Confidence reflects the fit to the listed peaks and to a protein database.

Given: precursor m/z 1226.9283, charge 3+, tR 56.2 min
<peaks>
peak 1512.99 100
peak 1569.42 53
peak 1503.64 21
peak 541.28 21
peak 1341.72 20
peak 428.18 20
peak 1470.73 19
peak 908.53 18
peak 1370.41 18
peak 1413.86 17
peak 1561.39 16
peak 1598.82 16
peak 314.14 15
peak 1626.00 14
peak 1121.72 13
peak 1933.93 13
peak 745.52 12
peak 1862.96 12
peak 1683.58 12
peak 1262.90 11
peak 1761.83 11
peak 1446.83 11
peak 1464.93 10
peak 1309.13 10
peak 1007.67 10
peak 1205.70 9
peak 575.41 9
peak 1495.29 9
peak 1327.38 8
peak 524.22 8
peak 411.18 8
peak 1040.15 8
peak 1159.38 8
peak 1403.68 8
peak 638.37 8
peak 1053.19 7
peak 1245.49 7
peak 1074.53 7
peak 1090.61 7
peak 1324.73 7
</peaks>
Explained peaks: {"314.14": "b3", "411.18": "b4-NH3", "428.18": "b4", "524.22": "b5-NH3", "541.28": "b5", "575.41": "y5", "638.37": "b6-NH3", "745.52": "y7", "908.53": "y8", "1007.67": "y9", "1121.72": "y10", "1159.38": "y31-H2O+++", "1205.70": "y21++", "1262.90": "y22++", "1324.73": "y12-NH3", "1341.72": "y12", "1370.41": "y24++", "1413.86": "y25++", "1470.73": "y13", "1503.64": "y27-H2O++", "1512.99": "y27++", "1569.42": "y28++", "1598.82": "y14", "1683.58": "y30++", "1761.83": "y15", "1862.96": "y16", "1933.93": "y17"}
Best hit: NAQNINPTSSQNSQNFATYKEGYNVYGIESVKI
ID confidence: 99%
Elemental formula: C160H244N44O56
Calculated monoisotopic mass: 3677.7598 Da
Error: +0.9 ppm
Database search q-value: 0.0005
Source protein: Glutamate receptor (GRIA2, A0ABM5GIX7)
Protein's organism: Pogona vitticeps
Order not shown by the fragments: N1-Q3, P7-T8, S10-Q11, S13-F16, G22-Y23, G27-I28, E29-I33

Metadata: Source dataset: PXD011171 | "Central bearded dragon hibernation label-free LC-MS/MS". Organism of origin: Pogona vitticeps. enzyme=trypsin. Instrument of acquisition: Orbitrap Fusion Lumos. Fragment m/z values are accurate only to about 0.5.